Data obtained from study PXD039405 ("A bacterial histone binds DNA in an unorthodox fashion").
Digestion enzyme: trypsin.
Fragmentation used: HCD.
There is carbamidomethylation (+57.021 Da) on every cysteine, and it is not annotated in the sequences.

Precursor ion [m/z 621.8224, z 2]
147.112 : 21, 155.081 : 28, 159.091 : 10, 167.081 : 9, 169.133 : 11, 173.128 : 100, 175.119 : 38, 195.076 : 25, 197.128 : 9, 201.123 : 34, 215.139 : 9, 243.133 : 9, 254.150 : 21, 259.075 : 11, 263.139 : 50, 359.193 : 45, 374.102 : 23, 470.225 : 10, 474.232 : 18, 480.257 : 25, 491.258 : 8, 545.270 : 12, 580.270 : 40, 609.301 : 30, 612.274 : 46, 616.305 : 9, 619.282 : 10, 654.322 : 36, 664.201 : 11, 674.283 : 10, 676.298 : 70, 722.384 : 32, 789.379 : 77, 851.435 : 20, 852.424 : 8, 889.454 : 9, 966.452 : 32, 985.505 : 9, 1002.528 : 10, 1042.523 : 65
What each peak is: y1 = 147.112 | y3 = 359.193 | y5 = 619.282 | y6 = 676.298 | y7 = 789.379 | y9 = 985.505 | y10 = 1042.523 | b2 = 201.123 | y4-18 = 470.225 | a2 = 173.128 | internal-GP = 155.081 | internal-PV-28 = 169.133 | internal-PV = 197.128 | internal-VGP = 254.150
Rank 1: TVGPVLGMEPDK
Confidence in the match: 99%
Modified residues: none; Chemical formula: C54H91N13O18S; Calculated monoisotopic mass: 1241.6326 Da; Mass error: -1.9 ppm; Intensity explained: 48%; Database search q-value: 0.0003; Residues the ladder does not order: T1-V2, P4-V5, M8-E9, P10-D11